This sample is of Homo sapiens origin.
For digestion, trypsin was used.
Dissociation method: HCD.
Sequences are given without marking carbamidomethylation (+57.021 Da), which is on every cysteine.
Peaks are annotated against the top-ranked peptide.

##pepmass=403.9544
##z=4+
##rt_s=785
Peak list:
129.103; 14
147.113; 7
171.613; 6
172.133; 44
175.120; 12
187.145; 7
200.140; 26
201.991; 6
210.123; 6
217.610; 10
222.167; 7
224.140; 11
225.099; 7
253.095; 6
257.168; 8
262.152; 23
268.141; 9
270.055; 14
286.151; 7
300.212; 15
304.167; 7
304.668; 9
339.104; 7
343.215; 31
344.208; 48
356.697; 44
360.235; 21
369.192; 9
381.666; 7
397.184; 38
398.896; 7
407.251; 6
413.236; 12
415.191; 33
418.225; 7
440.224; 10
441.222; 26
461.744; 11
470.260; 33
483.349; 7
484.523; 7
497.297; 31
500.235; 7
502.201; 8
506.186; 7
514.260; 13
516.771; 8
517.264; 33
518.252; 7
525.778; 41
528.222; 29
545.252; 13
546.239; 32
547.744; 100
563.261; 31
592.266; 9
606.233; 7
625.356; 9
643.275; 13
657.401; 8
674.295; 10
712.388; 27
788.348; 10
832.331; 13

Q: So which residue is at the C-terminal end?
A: K (lysine).

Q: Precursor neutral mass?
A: Multiplying (m/z − 1.00728) by 4 gives a neutral mass of 1611.788 Da.

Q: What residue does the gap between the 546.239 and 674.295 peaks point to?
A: Subtraction gives 128.056, which matches the residue mass of glutamine (Q) (128.059).

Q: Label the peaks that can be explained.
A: 147.113 -> y_1 +K; 360.235 -> y_3 +GR; 497.297 -> y_4 +H; 625.356 -> y_5 +Q; 712.388 -> y_6 +S; 356.697 -> y_6^2; 413.236 -> y_7^2 +L; 470.260 -> y_8^2 +N; 286.151 -> b_2 +ER; 415.191 -> b_3 +E; 546.239 -> b_4 +M; 674.295 -> b_5 +Q; 788.348 -> b_6 +N; 129.103 -> y_1-H2O; 343.215 -> y_3-NH3; 304.668 -> y_5-NH3^2; 461.744 -> y_8-NH3^2; 525.778 -> y_9-NH3^2; 268.141 -> b_2-H2O; 397.184 -> b_3-H2O; 528.222 -> b_4-H2O; 545.252 -> internal REMQ

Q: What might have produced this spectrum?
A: EREMQNLSQHGRK, probability 0.99

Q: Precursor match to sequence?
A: Since the calculated m/z is 403.9548, the error works out to -0.9 ppm.